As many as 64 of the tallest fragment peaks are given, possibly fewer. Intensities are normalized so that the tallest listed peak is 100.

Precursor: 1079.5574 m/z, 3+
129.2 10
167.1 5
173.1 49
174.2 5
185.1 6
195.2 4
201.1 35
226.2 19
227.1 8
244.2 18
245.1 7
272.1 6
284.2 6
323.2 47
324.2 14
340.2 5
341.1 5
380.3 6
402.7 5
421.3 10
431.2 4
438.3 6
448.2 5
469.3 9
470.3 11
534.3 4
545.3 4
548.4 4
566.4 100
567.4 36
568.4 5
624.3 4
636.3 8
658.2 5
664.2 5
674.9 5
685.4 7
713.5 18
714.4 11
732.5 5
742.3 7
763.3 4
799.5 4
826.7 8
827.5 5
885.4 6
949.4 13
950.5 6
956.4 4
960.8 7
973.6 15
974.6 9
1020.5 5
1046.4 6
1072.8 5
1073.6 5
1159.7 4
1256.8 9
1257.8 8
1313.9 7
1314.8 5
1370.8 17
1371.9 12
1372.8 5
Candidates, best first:
* [Acetyl]-IPKPST[Phospho]PPGSSCPPGNILGGPSVFIFPPKPK at M+1 55%
* [Acetyl]-IPKPS[Phospho]TPPGSSCPPGNILGGPSVFIFPPKPK at M+1 15%
* [Acetyl]-IPKPSTPPGS[Phospho]SCPPGNILGGPSVFIFPPKPK at M+1 15%
* [Acetyl]-IPKPSTPPGSS[Phospho]CPPGNILGGPSVFIFPPKPK at M+1 10%
Too few site-determining ions to place the modification firmly.
Fragment ions for the first candidate:
129.2,y(1)-H2O
226.2,y(2)-H2O
244.2,y(2)
469.3,y(4)
566.4,y(5)
567.4,y(5) isotope
713.5,y(6)
763.3,b(15)++
826.7,y(7)
827.5,y(7) isotope
973.6,y(8)
974.6,y(8) isotope
1072.8,y(9)
1159.7,y(10)
1256.8,y(11)
1257.8,y(11) isotope
1313.9,y(12)
1314.8,y(12) isotope
1370.8,y(13)
1371.9,y(13) isotope

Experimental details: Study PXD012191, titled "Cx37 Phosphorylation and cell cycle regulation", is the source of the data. The material is from Mus musculus. Acquired on Orbitrap Fusion Lumos. Fragment tolerance: 0.5 m/z.